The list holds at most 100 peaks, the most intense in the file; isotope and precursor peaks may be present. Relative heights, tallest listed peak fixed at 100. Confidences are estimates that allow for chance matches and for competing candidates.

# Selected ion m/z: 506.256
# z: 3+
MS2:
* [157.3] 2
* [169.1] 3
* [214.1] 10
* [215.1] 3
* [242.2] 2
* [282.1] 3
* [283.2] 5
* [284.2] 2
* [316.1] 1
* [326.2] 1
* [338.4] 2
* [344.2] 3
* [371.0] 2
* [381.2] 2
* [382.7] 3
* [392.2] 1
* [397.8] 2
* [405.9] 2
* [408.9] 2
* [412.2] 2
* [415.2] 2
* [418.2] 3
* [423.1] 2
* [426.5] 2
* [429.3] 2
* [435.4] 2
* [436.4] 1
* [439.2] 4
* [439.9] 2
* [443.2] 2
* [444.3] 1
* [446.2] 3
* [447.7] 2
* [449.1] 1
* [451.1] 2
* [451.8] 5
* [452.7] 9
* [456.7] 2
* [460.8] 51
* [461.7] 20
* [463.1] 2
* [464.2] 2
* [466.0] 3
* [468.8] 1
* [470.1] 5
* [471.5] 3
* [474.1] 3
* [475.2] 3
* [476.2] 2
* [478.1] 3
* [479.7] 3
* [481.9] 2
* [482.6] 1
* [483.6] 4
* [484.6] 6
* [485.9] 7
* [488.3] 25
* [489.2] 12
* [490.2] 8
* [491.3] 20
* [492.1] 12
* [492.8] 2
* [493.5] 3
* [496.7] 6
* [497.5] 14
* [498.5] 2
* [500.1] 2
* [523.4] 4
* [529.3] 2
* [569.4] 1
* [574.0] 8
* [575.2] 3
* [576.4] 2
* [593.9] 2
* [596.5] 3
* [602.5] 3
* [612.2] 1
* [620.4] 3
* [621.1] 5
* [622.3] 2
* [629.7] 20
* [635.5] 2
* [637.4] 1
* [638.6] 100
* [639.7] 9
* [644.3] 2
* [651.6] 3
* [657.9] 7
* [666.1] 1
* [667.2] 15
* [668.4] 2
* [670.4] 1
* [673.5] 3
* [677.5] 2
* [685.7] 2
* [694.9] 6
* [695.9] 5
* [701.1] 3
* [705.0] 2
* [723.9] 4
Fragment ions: 491.3 [y4] | 638.6 [y12^2]
Rank 1: (-17.03)-QEAGKQKAMAQSTR
Confidence: 80%
Next best: none close
Observed mass: 1515.746 Da

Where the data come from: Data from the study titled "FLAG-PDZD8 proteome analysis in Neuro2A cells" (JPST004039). Sampled organism(s): Mus musculus. Sample details: strain: Neuro2A; material: cells; extract: anti-FLAG immunoprecipitate. The digestion used trypsin. MS instrument: LTQ Orbitrap. The fragment scans are low resolution (about ±0.5 m/z).